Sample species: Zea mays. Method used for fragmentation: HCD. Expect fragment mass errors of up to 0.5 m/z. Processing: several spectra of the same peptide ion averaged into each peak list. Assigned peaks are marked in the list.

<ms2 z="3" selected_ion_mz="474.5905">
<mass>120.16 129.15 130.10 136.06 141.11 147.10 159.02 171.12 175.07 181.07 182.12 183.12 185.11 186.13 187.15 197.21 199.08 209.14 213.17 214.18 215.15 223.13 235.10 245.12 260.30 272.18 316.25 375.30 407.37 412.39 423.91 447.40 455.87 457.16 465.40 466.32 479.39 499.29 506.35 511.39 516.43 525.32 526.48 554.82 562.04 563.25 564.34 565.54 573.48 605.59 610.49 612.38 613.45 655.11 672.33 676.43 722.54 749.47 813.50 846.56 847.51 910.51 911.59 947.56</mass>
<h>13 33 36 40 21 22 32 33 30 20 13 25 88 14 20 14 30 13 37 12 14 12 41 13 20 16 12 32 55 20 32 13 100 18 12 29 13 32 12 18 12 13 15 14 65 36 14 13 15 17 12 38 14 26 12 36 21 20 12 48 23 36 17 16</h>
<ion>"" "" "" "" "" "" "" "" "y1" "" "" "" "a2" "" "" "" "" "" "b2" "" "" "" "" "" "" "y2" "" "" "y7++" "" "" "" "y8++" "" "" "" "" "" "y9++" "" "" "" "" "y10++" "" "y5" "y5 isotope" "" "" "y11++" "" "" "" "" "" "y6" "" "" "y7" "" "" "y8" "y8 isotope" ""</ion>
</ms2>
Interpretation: VLTPTPHLSM[Oxidation]GPR
Est. probability: 0.99
Other contenders: -
Formula: C62H104N18O18S | Calculated monoisotopic mass: 1420.7497 Da | Share of listed intensity explained: 32% | Bonds covered: 9 of 12 | Stretches of unproven order: V1-L2, S9-G11